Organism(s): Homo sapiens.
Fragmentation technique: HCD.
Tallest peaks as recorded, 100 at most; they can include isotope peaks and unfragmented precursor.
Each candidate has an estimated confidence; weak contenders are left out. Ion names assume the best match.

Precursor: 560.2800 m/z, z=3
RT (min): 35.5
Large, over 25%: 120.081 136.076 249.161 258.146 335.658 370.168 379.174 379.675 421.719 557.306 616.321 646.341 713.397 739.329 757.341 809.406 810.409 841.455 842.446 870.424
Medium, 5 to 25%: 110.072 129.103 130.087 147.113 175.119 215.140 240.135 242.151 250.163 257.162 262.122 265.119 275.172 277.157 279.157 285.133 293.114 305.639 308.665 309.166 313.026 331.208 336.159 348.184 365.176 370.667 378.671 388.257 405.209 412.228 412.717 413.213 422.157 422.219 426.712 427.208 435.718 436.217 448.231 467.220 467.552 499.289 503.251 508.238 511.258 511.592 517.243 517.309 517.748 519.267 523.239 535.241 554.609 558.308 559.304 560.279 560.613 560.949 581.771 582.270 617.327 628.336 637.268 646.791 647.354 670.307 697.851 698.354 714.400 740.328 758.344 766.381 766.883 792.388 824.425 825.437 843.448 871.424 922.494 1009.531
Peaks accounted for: 147.113 = y1 +K | 275.172 = y2 +Q | 388.257 = y3 +L | 646.341 = y5 +EE | 809.406 = y6 +Y | 405.209 = y6^2 | 922.494 = y7 +I | 1009.531 = y8 +S | 697.851 = y11^2 +RND | 766.381 = y12^2 +H | 511.258 = y12^3 | 285.133 = b2 +FH | 670.307 = b5 +RND | 335.658 = b5^2 | 757.341 = b6 +S | 379.174 = b6^2 | 870.424 = b7 +I | 435.718 = b7^2 | 517.243 = b8^2 +Y | 581.771 = b9^2 +E | 129.103 = y1-18 | 130.087 = y1-17 | 257.162 = y2-18 | 258.146 = y2-17 | 499.289 = y4-18 | 628.336 = y5-18 | 792.388 = y6-17 | 739.329 = b6-18 | 370.168 = b6-18^2 | 426.712 = b7-18^2 | 508.238 = b8-18^2 | 554.609 = precursor-17^3 | 560.279 = precursor^3 | 242.151 = int. LQ | 249.161 = int. IY-28 | 265.119 = int. YE-28 | 277.157 = int. IY | 293.114 = int. YE | 422.157 = int. YEE | 523.239 = int. HRND | 535.241 = int. IYEE | 110.072 = imm. H | 120.081 = imm. F | 136.076 = imm. Y | 250.163 = int. IY-28 13C | 336.159 = b5^2 13C | 370.667 = b6-18^2 13C | 379.675 = b6^2 13C | 436.217 = b7^2 13C | 511.592 = y12^3 13C | 517.748 = b8^2 13C | 560.613 = precursor^3 13C | 560.949 = precursor^3 13C2 | 582.270 = b9^2 13C | 698.354 = y11^2 13C | 740.328 = b6-18 13C | 758.344 = b6 13C | 766.883 = y12^2 13C | 810.409 = y6 13C | 871.424 = b7 13C
ID: FHRNDSIYEELQK
Match confidence: near certain, 99%
Modifications: none
Molecular formula: C74H111N21O24
Monoisotopic mass: 1677.8111 Da
Explained intensity: 67%
Backbone bonds with an ion: 10 of 12
Species: Homo sapiens
Order not shown by the fragments: R3-D5